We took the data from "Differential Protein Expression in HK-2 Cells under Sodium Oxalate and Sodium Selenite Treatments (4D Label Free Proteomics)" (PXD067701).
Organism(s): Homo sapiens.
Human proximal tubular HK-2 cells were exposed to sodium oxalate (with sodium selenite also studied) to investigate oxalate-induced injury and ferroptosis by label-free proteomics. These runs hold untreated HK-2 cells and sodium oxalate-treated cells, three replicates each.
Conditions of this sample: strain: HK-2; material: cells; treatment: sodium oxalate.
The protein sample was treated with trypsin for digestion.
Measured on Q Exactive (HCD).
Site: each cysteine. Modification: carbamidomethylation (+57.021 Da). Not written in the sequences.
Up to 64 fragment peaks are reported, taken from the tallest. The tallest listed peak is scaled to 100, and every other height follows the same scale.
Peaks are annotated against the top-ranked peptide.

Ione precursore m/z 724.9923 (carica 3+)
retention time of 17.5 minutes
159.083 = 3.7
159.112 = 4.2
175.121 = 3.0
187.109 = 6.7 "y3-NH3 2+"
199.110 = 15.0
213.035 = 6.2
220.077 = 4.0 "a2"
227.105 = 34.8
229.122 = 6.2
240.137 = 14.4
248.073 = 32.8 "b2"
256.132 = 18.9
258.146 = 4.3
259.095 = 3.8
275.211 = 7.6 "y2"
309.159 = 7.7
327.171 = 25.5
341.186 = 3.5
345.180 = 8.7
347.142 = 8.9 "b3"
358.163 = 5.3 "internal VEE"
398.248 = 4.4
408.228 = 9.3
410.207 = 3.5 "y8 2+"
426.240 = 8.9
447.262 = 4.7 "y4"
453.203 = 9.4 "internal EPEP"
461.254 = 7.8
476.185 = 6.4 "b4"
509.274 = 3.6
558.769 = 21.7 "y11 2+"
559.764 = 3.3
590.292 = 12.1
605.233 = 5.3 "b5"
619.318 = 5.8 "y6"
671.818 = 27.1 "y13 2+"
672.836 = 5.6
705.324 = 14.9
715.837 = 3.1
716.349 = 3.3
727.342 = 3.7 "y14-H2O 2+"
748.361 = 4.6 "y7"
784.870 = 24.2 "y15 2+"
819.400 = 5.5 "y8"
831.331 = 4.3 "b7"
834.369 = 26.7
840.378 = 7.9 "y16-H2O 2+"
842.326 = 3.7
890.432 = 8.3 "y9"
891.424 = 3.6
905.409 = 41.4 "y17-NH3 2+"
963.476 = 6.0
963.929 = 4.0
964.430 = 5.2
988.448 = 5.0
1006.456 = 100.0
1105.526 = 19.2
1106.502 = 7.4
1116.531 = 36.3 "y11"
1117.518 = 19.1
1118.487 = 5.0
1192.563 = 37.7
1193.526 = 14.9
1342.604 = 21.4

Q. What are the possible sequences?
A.
1. SCVEEPEPEPEAAEGDGDKK (99%)